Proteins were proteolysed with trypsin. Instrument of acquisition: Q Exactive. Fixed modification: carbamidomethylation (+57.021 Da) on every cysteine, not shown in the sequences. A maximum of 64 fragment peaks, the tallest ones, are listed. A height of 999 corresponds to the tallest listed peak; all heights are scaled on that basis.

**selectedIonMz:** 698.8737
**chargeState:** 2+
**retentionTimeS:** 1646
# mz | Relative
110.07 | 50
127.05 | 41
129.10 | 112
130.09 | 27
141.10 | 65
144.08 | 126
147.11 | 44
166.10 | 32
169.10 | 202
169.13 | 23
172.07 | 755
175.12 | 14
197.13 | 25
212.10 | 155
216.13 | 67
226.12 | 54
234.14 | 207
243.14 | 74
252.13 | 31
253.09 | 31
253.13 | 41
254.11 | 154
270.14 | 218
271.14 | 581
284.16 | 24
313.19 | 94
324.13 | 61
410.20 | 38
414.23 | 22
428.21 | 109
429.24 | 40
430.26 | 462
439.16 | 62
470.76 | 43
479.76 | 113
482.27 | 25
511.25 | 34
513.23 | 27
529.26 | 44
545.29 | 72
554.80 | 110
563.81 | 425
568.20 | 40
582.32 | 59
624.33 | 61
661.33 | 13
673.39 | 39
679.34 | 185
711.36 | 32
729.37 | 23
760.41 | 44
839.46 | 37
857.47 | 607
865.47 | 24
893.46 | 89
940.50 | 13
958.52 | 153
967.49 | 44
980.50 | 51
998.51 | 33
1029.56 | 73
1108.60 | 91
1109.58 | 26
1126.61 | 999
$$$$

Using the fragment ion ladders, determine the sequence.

Converting the precursor at m/z 698.8737 (2+) to neutral mass gives 1395.733 Da.

y ladder, starting at 19.018 for water plus a proton, read from the C-terminus:
y1 147.11: +128.09 = K
y2 234.14: +87.03 = S
y4 430.26: +196.12 = a gap that may be P + V (this step gives no order)
y5 545.29: +115.03 = D
y6 673.39: +128.10 = K
y7 760.41: +87.02 = S
y8 857.47: +97.06 = P
y9 958.52: +101.05 = T
y10 1029.56: +71.04 = A
y11 1126.61: +97.05 = P
What is left from the last y ion to MH+: 270.13 = a gap that may be N + R (this step gives no order)

b series, read from the N-terminus, starting from a proton (1.007):
b2 172.07: +171.06 = a gap that may be G + N (this step gives no order)
b3 271.14: +99.07 = V

That gives [171.06]VPATPSKD[196.12]SK; these steps do not settle the rest.

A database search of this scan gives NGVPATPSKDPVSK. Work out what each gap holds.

171.06 = NG (calculated 171.064)
196.12 = PV (calculated 196.121)
Whole peptide: calculated 1395.736 Da, measured 1395.733.

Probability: 0.99
Peak annotations: 129.10 [y1-H2O+]; 130.09 [y1-NH3+]; 141.10 [internal PA-CO]; 144.08 [a2+]; 147.11 [y1+]; 169.10 [internal PA]; 169.13 [internal VP-CO]; 172.07 [b2+]; 197.13 [internal VP]; 216.13 [y2-H2O+]; 234.14 [y2+]; 243.14 [a3+]; 252.13 [internal PAT-H2O]; 253.13 [b3-H2O+]; 254.11 [b3-NH3+]; 270.14 [internal PAT]; 271.14 [b3+]; 284.16 [internal PVS]; 313.19 [internal PSK]; 414.23 [internal TPSK]; 428.21 [internal PSKD]; 429.24 [y8++]; 430.26 [y4+]; 470.76 [y9-H2O++]; 479.76 [y9++]; 545.29 [y5+]; 554.80 [y11-H2O++]; 563.81 [y11++]; 582.32 [internal PATPSK]; 624.33 [internal PSKDPV]; 673.39 [y6+]; 760.41 [y7+]; 839.46 [y8-H2O+]; 857.47 [y8+]; 940.50 [y9-H2O+]; 958.52 [y9+]; 1029.56 [y10+]; 1108.60 [y11-H2O+]; 1109.58 [y11-NH3+]; 1126.61 [y11+]